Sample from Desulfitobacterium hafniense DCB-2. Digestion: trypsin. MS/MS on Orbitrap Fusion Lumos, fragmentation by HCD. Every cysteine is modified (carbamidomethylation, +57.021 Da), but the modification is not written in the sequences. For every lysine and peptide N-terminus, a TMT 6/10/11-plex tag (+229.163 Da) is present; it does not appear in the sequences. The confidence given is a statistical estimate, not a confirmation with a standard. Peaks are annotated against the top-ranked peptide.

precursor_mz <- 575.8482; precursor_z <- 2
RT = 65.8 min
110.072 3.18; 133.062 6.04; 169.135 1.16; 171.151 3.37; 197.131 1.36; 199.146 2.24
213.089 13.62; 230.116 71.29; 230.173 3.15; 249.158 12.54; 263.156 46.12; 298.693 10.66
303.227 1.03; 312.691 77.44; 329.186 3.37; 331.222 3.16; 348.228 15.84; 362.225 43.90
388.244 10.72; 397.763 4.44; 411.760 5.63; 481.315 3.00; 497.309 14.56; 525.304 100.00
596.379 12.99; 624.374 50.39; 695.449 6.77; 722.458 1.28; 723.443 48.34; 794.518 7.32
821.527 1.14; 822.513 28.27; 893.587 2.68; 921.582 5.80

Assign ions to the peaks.
133.062 y1 +N, 230.116 y2 +P, 329.186 y3 +V, 331.222 b1 +T, 388.244 b2 +G, 525.304 b3 +H, 624.374 b4 +V, 312.691 b4^2, 723.443 b5 +V, 362.225 b5^2, 822.513 b6 +V, 411.760 b6^2, 921.582 b7 +V, 213.089 y2-NH3, 303.227 a1, 497.309 a3, 596.379 a4, 695.449 a5, 794.518 a6, 893.587 a7, 169.135 internal VP-CO, 171.151 internal VV-CO, 197.131 internal VP, 199.146 internal VV, 110.072 H immonium, 230.173 whole tag

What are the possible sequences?
1. TGHVVVVPN (0.99)

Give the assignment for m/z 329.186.
m/z 329.186 is due to y3, that is, the last 3 residues (VPN), charge 1+.

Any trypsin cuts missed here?
Zero missed sites.